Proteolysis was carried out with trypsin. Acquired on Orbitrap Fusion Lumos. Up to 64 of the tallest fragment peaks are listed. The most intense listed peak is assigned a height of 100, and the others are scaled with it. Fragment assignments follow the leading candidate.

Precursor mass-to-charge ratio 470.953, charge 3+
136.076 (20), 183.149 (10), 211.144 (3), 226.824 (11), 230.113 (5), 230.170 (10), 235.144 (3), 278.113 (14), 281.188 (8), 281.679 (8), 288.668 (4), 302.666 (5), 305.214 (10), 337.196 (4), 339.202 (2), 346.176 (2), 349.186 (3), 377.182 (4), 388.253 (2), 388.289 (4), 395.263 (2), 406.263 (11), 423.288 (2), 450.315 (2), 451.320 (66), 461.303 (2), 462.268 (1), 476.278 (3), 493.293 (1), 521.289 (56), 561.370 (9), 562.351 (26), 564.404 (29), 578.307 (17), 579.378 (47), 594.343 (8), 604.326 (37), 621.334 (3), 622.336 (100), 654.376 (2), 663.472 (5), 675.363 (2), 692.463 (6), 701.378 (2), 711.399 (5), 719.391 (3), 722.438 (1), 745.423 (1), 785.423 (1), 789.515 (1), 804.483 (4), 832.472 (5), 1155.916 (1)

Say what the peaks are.
451.320 (y1), 579.378 (y2), 692.463 (y3), 789.515 (y4), 395.263 (y4²⁺), 406.263 (b1), 521.289 (b2), 622.336 (b3), 719.391 (b4), 832.472 (b5), 561.370 (y2-H2O), 562.351 (y2-NH3), 281.679 (y2-NH3²⁺), 604.326 (b3-H2O), 701.378 (b4-H2O), 493.293 (a2), 594.343 (a3), 804.483 (a5), 183.149 (PI-CO internal), 211.144 (PI internal), 339.202 (PIQ internal), 305.214 (whole tag)

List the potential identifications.
(+304.21)-TDTPIQK(+304.21), confident